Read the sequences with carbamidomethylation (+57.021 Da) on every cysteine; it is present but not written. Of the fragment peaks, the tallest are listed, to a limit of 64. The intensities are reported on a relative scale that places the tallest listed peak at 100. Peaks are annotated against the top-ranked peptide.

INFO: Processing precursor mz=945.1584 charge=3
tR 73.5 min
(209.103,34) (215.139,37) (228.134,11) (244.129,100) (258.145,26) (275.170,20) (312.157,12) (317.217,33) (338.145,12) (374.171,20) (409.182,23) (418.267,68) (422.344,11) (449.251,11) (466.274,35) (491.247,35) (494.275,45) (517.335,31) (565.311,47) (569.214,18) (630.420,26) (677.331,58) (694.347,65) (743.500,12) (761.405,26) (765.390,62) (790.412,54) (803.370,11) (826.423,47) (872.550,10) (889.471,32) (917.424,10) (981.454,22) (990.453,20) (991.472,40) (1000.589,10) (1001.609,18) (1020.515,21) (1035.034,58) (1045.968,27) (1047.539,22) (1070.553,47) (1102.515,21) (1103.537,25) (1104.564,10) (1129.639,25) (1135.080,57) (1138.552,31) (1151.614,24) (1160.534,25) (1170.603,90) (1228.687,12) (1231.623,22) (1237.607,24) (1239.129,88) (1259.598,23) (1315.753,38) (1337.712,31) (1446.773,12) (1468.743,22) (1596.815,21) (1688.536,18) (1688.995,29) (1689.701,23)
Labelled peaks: 317.217 -> y3 +GIK; 418.267 -> y4 +T; 517.335 -> y5 +V; 630.420 -> y6 +L; 743.500 -> y7 +I; 872.550 -> y8 +E; 1000.589 -> y9 +Q; 1151.614 -> y10 +E(+21.98); 1337.712 -> y12 +SV; 1468.743 -> y13 +M; 1596.815 -> y14 +Q; 1035.034 -> y18(2+); 1070.553 -> y19(2+) +A; 1135.080 -> y20(2+) +E; 1170.603 -> y21(2+) +A; 1239.129 -> y22(2+) +H; 244.129 -> b3 +TAA; 494.275 -> b5 +IH; 565.311 -> b6 +A; 694.347 -> b7 +E; 765.390 -> b8 +A; 991.472 -> b10 +PE; 1138.552 -> b11 +F; 1237.607 -> b12 +V; 917.424 -> b17(2+); 981.454 -> b18(2+) +Q; 1045.968 -> b19(2+) +E; 1102.515 -> b20(2+) +I; 790.412 -> y14-NH3(2+); 466.274 -> a5; 209.103 -> internal HA; 228.134 -> internal VQ; 258.145 -> internal VTG; 338.145 -> internal HAE; 374.171 -> internal PEF; 409.182 -> internal HAEA
Peptide call: TAAIHAEAPEFVQMSVEQEILVTGIK + a sodium ion in place of a proton (+21.982 Da) (site open) (probable)
From protein: ATP synthase subunit beta, mitochondrial (ATPsynbeta, Q05825)
Residues: 140-165
Species: Drosophila melanogaster
Neutral mass: 2832.453 Da

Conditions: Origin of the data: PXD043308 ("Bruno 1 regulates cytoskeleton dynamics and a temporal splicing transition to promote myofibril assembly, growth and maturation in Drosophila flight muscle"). The sample was prepared from Drosophila melanogaster. Recorded for this sample: material: flight muscle. Protease for the digest: trypsin. Tandem mass spectra were obtained on Q Exactive HF by means of HCD fragmentation.